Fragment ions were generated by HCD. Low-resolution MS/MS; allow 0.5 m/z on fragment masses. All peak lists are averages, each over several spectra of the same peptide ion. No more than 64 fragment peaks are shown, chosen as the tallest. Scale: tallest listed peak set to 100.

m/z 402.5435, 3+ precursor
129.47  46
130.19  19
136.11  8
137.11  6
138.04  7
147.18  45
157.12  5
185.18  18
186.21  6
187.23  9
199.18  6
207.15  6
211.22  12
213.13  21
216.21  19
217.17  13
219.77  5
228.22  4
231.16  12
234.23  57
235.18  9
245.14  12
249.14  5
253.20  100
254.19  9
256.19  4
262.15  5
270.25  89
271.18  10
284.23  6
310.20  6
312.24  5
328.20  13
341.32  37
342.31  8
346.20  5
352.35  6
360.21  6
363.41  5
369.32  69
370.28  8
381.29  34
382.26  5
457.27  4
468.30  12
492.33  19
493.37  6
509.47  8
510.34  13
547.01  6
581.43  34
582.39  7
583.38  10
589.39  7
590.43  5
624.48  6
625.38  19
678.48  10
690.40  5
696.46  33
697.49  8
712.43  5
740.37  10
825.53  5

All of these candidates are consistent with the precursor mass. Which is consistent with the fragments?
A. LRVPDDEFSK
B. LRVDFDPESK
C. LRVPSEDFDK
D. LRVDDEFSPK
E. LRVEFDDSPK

It is A, LRVPDDEFSK. The b and y ions that match come to 14 for A, 8 for B, 10 for C, 6 for D and 6 for E.

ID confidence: 0.99
Labelled peaks: b2-17 = 253.20 | b2 = 270.25 | b3 = 369.32 | y2 = 234.23 | y1 = 147.18 | a3 = 341.32 | b5 = 581.43 | y3 = 381.29 | b6 = 696.46 | y4-18 = 492.33 | y2-18 = 216.21 | y1-17 = 130.19 | y5 = 625.38 | b3(2+) = 185.18 | y4 = 510.34 | b6-18 = 678.48 | y6 = 740.37 | b6 13C = 697.49 | b3 13C = 370.28 | b5 13C = 582.39 | b3-17 = 352.35 | y9(2+) = 547.01 | y3 13C = 382.26 | b7 = 825.53